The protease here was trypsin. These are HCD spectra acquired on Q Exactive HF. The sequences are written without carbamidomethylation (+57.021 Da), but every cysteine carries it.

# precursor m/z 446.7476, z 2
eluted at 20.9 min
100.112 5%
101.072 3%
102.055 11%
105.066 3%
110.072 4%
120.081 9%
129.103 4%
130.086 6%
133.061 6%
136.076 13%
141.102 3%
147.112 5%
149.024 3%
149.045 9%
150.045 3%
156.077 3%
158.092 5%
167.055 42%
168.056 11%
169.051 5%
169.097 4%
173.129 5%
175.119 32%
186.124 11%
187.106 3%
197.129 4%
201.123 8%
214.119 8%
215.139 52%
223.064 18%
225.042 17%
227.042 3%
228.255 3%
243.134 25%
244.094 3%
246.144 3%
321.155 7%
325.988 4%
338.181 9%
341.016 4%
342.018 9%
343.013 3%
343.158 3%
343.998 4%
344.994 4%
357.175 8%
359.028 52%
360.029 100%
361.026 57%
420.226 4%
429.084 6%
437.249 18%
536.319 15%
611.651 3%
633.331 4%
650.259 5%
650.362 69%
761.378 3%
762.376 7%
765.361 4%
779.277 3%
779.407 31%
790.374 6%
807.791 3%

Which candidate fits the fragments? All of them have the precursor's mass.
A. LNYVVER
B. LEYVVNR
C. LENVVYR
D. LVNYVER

C: LENVVYR. Per candidate, the matched b and y ions number 2 for A, 4 for B, 8 for C and 2 for D.

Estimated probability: 99%
Peak identities: y5 = 650.362, a2 = 215.139, y1 = 175.119, y6 = 779.407, b2 = 243.134, y3 = 437.249, y4 = 536.319, Y immonium = 136.076, E immonium = 102.055, y2 = 338.181, b3 = 357.175, y6-NH3 = 762.376, y2-NH3 = 321.155, y1-NH3 = 158.092, y5-NH3 = 633.331, y3-NH3 = 420.226, internal-ENV = 343.158